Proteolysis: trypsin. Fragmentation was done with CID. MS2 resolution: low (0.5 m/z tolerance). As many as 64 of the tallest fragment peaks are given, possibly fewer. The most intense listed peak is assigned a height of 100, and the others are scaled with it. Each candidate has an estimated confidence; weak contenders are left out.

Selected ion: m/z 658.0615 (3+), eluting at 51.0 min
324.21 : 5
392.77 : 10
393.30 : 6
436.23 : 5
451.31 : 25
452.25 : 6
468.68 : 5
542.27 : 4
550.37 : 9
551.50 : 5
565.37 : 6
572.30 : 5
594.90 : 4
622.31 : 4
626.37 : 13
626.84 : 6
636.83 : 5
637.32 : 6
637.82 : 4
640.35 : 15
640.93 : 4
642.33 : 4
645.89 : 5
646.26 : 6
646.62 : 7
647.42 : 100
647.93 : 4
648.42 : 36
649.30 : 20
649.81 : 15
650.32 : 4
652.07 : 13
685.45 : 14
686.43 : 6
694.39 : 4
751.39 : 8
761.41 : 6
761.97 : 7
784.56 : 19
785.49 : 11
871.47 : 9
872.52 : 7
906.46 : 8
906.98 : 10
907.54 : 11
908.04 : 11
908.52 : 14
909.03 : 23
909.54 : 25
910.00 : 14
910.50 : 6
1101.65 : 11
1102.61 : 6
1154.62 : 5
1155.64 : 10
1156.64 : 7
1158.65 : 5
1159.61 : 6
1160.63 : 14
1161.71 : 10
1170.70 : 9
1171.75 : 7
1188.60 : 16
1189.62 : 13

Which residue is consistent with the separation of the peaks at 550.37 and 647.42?
The gap equals 97.05 and corresponds to proline (P), which has a residue mass of 97.05.

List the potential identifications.
[TMTpro]-GPLLVSTESHPVK[TMTpro] - confident

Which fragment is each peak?
647.42 -> y(3) | 451.31 -> y(1) | 784.56 -> b(5) or y(4) | 1188.60 -> y(8) or b(9) | 685.45 -> b(4) | 652.07 -> prec-H2O³⁺ | 1101.65 -> y(7) or b(8) | 392.77 -> y(4)²⁺ or b(5)²⁺ | 871.47 -> y(5) or b(6) | 550.37 -> y(2) | 686.43 -> b(4) iso1 | 761.41 -> b(12)²⁺ | 452.25 -> y(1) iso1 | 572.30 -> b(3) | 324.21 -> y(3)²⁺

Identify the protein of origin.
Ribosomal RNA-processing protein 7 homolog A (RRP7A, Q9Y3A4), residues 137 to 149.